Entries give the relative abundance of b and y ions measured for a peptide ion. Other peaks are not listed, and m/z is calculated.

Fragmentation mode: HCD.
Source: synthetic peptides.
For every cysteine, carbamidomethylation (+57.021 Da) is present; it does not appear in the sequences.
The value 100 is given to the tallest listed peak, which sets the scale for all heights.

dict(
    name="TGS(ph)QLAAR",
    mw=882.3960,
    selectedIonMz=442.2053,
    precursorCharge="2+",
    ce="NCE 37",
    msms=[
    (317.193, 100, "y3"),
    (430.277, 87, "y4"),
    (175.119, 47, "y1"),
    (558.336, 26, "y5"),
    (246.156, 25, "y2"),
    (159.076, 22, "b2"),
    (326.075, 3, "b3")
]
)

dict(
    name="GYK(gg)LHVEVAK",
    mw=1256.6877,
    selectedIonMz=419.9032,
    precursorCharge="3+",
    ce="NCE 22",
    msms=[
    (519.309, 100, "y8 2+"),
    (398.240, 32, "y7 2+"),
    (600.840, 26, "y9 2+"),
    (545.329, 17, "y5"),
    (147.113, 9, "y1"),
    (221.092, 9, "b2"),
    (446.261, 9, "y4"),
    (463.230, 9, "b3"),
    (341.698, 6, "y6 2+"),
    (357.190, 6, "b5 2+"),
    (520.780, 6, "b8 2+"),
    (682.388, 6, "y6"),
    (218.150, 4, "y2"),
    (317.218, 4, "y3"),
    (471.246, 4, "b7 2+"),
    (556.298, 4, "b9 2+"),
    (795.472, 4, "y7"),
    (273.168, 2, "y5 2+"),
    (406.724, 2, "b6 2+"),
    (713.373, 2, "b5")
]
)

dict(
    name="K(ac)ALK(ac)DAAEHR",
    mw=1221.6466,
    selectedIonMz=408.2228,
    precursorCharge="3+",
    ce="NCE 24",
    msms=[
    (491.259, 100, "y8 2+"),
    (512.258, 96, "y4"),
    (441.220, 83, "y3"),
    (640.366, 74, "b5"),
    (526.778, 72, "y9 2+"),
    (312.178, 63, "y2"),
    (698.322, 58, "y6"),
    (434.717, 56, "y7 2+"),
    (292.151, 51, "y5 2+"),
    (320.687, 42, "b5 2+"),
    (242.150, 41, "b2"),
    (355.234, 38, "b3"),
    (583.295, 36, "y5"),
    (175.119, 24, "y1"),
    (256.632, 24, "y4 2+"),
    (711.404, 20, "b6"),
    (525.340, 18, "b4"),
    (263.173, 13, "b4 2+"),
    (868.427, 13, "y7"),
    (156.593, 11, "y2 2+"),
    (349.664, 8, "y6 2+"),
    (221.114, 6, "y3 2+"),
    (782.441, 4, "b7"),
    (524.775, 3, "b9 2+"),
    (391.724, 1, "b7 2+")
]
)

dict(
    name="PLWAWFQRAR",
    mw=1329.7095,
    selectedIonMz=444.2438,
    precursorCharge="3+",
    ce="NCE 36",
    msms=[
    (560.794, 100, "y8 2+"),
    (617.336, 56, "y9 2+"),
    (467.754, 45, "y7 2+"),
    (175.119, 26, "y1"),
    (468.261, 25, "b4"),
    (432.235, 18, "y6 2+"),
    (211.144, 15, "b2"),
    (677.384, 11, "y5"),
    (934.501, 11, "y7"),
    (863.464, 8, "y6"),
    (246.156, 7, "y2"),
    (339.196, 6, "y5 2+"),
    (530.316, 4, "y4"),
    (397.223, 1, "b3"),
    (402.257, 1, "y3")
]
)

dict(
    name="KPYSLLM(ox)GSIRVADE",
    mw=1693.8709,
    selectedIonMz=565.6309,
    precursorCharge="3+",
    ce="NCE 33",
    msms=[
    (846.432, 100, "y8"),
    (702.419, 97, "b6"),
    (589.334, 92, "b5"),
    (148.060, 42, "y1"),
    (263.087, 32, "y2"),
    (774.416, 18, "b14 2+"),
    (789.410, 17, "y7"),
    (993.467, 16, "y9"),
    (226.155, 12, "b2"),
    (631.850, 11, "b11 2+"),
    (716.903, 11, "b13 2+"),
    (389.218, 10, "b3"),
    (476.250, 10, "b4"),
    (497.237, 7, "y9 2+"),
    (681.384, 7, "b12 2+"),
    (425.231, 5, "b7 2+"),
    (351.713, 4, "b6 2+"),
    (334.124, 3, "y3"),
    (423.719, 3, "y8 2+"),
    (849.454, 3, "b7"),
    (906.475, 2, "b8"),
    (433.193, 1, "y4"),
    (1106.551, 1, "y10")
]
)

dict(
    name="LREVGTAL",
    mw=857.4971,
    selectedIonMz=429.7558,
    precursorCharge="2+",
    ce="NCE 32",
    msms=[
    (132.102, 100, "y1"),
    (656.373, 79, "b6"),
    (727.410, 76, "b7"),
    (203.139, 40, "y2"),
    (555.325, 23, "b5"),
    (498.303, 13, "b4"),
    (399.235, 12, "b3"),
    (270.192, 9, "b2"),
    (745.420, 5, "y7"),
    (328.690, 3, "b6 2+")
]
)

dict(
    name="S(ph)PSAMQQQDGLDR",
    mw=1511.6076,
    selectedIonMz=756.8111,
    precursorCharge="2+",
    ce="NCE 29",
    msms=[
    (1090.495, 100, "y9"),
    (1161.532, 80, "y10"),
    (959.454, 73, "y8"),
    (831.396, 63, "y7"),
    (460.251, 39, "y4"),
    (575.278, 38, "y5"),
    (703.337, 36, "y6"),
    (265.058, 30, "b2"),
    (175.119, 21, "y1"),
    (290.146, 18, "y2"),
    (352.090, 15, "b3"),
    (581.269, 14, "y10 2+"),
    (624.786, 12, "y11 2+"),
    (480.231, 10, "y8 2+"),
    (545.751, 10, "y9 2+"),
    (423.128, 9, "b4")
]
)

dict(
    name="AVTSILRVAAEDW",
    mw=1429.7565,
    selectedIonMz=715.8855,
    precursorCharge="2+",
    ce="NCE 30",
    msms=[
    (320.124, 100, "y2"),
    (205.097, 63, "y1"),
    (171.113, 36, "b2"),
    (911.567, 35, "b9"),
    (1111.647, 30, "b11"),
    (1226.674, 29, "b12"),
    (959.495, 28, "y8"),
    (1260.658, 22, "y11"),
    (982.604, 18, "b10"),
    (741.462, 17, "b7"),
    (1159.611, 14, "y10"),
    (272.160, 13, "b3"),
    (846.410, 12, "y7"),
    (840.530, 10, "b8"),
    (520.204, 9, "y4"),
    (1072.579, 8, "y9"),
    (359.193, 5, "b4"),
    (449.167, 5, "y3"),
    (472.277, 4, "b5"),
    (591.241, 2, "y5"),
    (690.309, 2, "y6"),
    (371.235, 1, "b7 2+")
]
)

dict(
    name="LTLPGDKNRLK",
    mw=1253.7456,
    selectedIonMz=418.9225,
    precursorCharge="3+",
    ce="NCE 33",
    msms=[
    (464.272, 100, "y8 2+"),
    (927.537, 17, "y8"),
    (830.484, 13, "y7"),
    (520.814, 12, "y9 2+"),
    (215.139, 10, "b2"),
    (658.436, 8, "y5"),
    (415.746, 7, "y7 2+"),
    (530.341, 6, "y4"),
    (571.338, 5, "y10 2+"),
    (773.463, 4, "y6"),
    (147.113, 2, "y1"),
    (329.722, 2, "y5 2+"),
    (387.235, 2, "y6 2+")
]
)

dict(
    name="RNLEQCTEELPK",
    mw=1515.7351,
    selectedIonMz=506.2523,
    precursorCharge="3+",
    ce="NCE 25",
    msms=[
    (513.278, 100, "b4"),
    (716.383, 78, "y6"),
    (384.235, 54, "b3"),
    (641.337, 52, "b5"),
    (244.166, 49, "y2"),
    (876.413, 46, "y7"),
    (615.335, 42, "y5"),
    (321.172, 22, "b5 2+"),
    (486.292, 20, "y4"),
    (438.710, 16, "y7 2+"),
    (257.143, 13, "b4 2+"),
    (357.250, 11, "y3"),
    (801.367, 11, "b6"),
    (271.151, 10, "b2"),
    (401.187, 10, "b6 2+"),
    (147.113, 8, "y1"),
    (358.695, 8, "y6 2+"),
    (1004.472, 8, "y8"),
    (1160.500, 7, "b9"),
    (502.740, 6, "y8 2+"),
    (580.754, 4, "b9 2+"),
    (902.415, 3, "b7"),
    (451.711, 2, "b7 2+"),
    (516.232, 2, "b8 2+"),
    (637.296, 2, "b10 2+")
]
)

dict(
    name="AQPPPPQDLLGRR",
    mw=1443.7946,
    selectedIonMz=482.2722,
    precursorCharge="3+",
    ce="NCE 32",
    msms=[
    (623.357, 100, "y11 2+"),
    (526.304, 82, "y9 2+"),
    (574.830, 76, "y10 2+"),
    (200.103, 26, "b2"),
    (477.778, 18, "y8 2+"),
    (175.119, 17, "y1"),
    (1051.601, 8, "y9"),
    (307.708, 7, "y5 2+"),
    (614.410, 4, "y5"),
    (954.548, 3, "y8"),
    (429.251, 1, "y7 2+")
]
)

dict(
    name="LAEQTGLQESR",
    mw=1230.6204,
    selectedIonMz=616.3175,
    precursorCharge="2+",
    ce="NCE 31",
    msms=[
    (790.405, 100, "y7"),
    (689.358, 92, "y6"),
    (185.128, 55, "b2"),
    (918.464, 53, "y8"),
    (1047.506, 44, "y9"),
    (519.252, 42, "y4"),
    (262.151, 24, "y2"),
    (391.194, 23, "y3"),
    (1118.544, 22, "y10"),
    (314.171, 16, "b3"),
    (632.336, 15, "y5"),
    (442.230, 9, "b4"),
    (175.119, 8, "y1"),
    (524.257, 6, "y9 2+"),
    (543.277, 6, "b5"),
    (395.706, 5, "y7 2+"),
    (459.736, 5, "y8 2+"),
    (600.299, 3, "b6"),
    (559.775, 2, "y10 2+")
]
)

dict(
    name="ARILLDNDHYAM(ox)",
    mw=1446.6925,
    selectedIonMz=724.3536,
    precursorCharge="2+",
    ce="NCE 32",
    msms=[
    (911.495, 100, "b8"),
    (524.780, 90, "b9 2+"),
    (606.312, 38, "b10 2+"),
    (641.831, 35, "b11 2+"),
    (1048.553, 29, "b9"),
    (166.053, 23, "y1"),
    (682.425, 22, "b6"),
    (237.090, 17, "y2"),
    (400.154, 11, "y3"),
    (567.398, 8, "b5"),
    (454.314, 7, "b4"),
    (537.213, 6, "y4"),
    (796.468, 6, "b7"),
    (1211.617, 5, "b10"),
    (228.146, 4, "b2"),
    (456.251, 4, "b8 2+"),
    (766.282, 4, "y6")
]
)

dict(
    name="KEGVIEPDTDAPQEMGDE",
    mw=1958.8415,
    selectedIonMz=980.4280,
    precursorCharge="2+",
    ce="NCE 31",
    msms=[
    (1155.553, 100, "b11"),
    (656.361, 95, "b6"),
    (805.303, 82, "y7"),
    (527.319, 37, "b5"),
    (451.149, 34, "y4"),
    (1084.516, 25, "b10"),
    (263.087, 23, "y2"),
    (148.060, 20, "y1"),
    (320.109, 20, "y3"),
    (414.235, 17, "b4"),
    (1304.495, 17, "y12"),
    (755.357, 15, "b14 2+"),
    (876.340, 14, "y8"),
    (258.145, 12, "b2"),
    (580.192, 12, "y5"),
    (1380.664, 12, "b13"),
    (1509.707, 12, "b14"),
    (868.441, 9, "b8"),
    (578.280, 6, "b11 2+"),
    (969.489, 6, "b9"),
    (690.836, 5, "b13 2+"),
    (708.250, 5, "y6"),
    (1252.606, 4, "b12")
]
)